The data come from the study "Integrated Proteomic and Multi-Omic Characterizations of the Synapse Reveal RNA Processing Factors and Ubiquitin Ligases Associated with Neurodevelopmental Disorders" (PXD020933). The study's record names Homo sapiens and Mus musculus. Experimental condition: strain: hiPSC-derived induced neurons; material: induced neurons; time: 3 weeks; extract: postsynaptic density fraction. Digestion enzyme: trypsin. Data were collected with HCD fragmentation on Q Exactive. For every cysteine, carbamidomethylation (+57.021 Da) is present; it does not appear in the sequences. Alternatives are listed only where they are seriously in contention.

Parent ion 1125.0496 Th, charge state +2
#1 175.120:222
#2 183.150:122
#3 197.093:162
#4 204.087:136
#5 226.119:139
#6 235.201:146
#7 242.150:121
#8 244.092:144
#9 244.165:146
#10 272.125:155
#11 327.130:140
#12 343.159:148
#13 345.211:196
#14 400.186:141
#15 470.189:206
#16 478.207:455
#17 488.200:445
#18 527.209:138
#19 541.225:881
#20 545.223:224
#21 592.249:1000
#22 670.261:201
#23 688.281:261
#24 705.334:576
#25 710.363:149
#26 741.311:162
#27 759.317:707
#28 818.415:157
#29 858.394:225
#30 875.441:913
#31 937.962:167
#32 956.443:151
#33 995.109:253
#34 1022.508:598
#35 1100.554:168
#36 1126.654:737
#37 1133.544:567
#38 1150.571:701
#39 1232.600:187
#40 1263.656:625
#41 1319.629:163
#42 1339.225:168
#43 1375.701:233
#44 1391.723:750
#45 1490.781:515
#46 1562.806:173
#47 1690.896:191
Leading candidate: [Carbamyl]-TANGTAEAVQIQFGLINCGNK, 60%
Peak annotations:
242.150 int QI
272.125 int AEA
478.207 y4
488.200 b5
592.249 y5
688.281 b7
705.334 y6
741.311 b8-H2O
759.317 b8
818.415 y7
858.394 b9
875.441 y8
1022.508 y9
1133.544 y10-NH3
1150.571 y10
1263.656 y11
1391.723 y12
1490.781 y13